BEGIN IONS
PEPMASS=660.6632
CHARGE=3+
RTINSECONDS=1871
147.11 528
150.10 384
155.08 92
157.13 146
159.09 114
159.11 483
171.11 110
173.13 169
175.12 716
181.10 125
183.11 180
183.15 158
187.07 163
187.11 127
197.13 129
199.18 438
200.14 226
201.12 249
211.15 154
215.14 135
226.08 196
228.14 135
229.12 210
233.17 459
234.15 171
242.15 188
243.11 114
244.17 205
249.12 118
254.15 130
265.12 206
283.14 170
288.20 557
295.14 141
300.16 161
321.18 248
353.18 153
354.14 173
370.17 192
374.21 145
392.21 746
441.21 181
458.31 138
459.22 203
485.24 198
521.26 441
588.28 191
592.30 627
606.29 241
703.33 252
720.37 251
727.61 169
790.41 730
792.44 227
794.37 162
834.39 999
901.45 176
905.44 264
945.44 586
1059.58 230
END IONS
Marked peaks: y1 +K (147.11), y2 +S (234.15), y3 +S (321.18), y4 +A (392.21), y5 +E (521.26), y6 +A (592.30), b5 (459.22), b6 +F (606.29), b8 +LD (834.39), b9 +A (905.44), y4-18 (374.21), y7-17 (703.33), y9-17 (945.44), b4-18 (370.17), b5-18 (441.21), b6-18 (588.28), int(LDA) (300.16)
Best match: SGSK(fo)AFLDALQNQAEASSK, probability 70%; (fo)-SGSKAFLDALQNQAEASSK, probability 15%
Too few site-determining ions to place the modification firmly.
From protein: Heat shock protein 75 kDa, mitochondrial (TRAP1, Q12931)
Protein's organism: Homo sapiens

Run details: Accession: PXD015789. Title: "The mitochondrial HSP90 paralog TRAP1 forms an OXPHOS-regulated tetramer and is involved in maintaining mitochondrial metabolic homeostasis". The biological material was derived from Homo sapiens. Sample details: strain: HEK293T; material: mitochondrial lysate pull-down; treatment: bait: TRAP1 wild type. Digestion protease: trypsin. Fragmentation by HCD; spectra measured on Q Exactive.